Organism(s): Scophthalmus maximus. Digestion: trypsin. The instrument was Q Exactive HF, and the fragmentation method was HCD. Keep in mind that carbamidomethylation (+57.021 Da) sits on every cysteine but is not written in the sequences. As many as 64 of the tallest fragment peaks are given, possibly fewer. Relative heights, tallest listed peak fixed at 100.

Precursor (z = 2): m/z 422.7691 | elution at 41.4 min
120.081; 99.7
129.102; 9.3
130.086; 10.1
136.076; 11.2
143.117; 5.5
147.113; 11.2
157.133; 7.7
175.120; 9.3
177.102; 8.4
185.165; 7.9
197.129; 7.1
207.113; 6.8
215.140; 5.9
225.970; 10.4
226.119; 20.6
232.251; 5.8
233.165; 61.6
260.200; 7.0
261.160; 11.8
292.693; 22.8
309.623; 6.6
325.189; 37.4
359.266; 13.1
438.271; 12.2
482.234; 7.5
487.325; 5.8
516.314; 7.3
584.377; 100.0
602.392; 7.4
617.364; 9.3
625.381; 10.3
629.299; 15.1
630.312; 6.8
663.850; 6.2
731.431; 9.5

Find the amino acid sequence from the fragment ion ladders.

The precursor ion (m/z 422.7691, charge 2+) has a neutral mass of 843.524 Da.

y series | from C-terminus | start H2O + H+ (19.018):
y1 147.113: +128.095 = K
y2 260.200: +113.087 = L/I
y3 359.266: +99.066 = V
y4 487.325: +128.059 = Q
y5 584.377: +97.052 = P
Difference between MH+ and the last y ion: 260.15 = a gap consistent with F + L/I

These steps get as far as <260.15>PQVLK, leaving the gaps open. L is written for L/I.

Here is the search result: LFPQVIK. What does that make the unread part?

Gap 260.15 -> LF (260.152)
Calculated mass 843.522 Da; observed 843.524 Da.

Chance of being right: 99%
Ion assignments: imm F at 120.081, y1-H2O at 129.102, y1-NH3 at 130.086, y1 at 147.113, PQ internal at 226.119, a2 at 233.165, y2 at 260.200, b2 at 261.160, y5 2+ at 292.693, PQV internal at 325.189, y3 at 359.266, PQVI internal at 438.271, y4 at 487.325, y5 at 584.377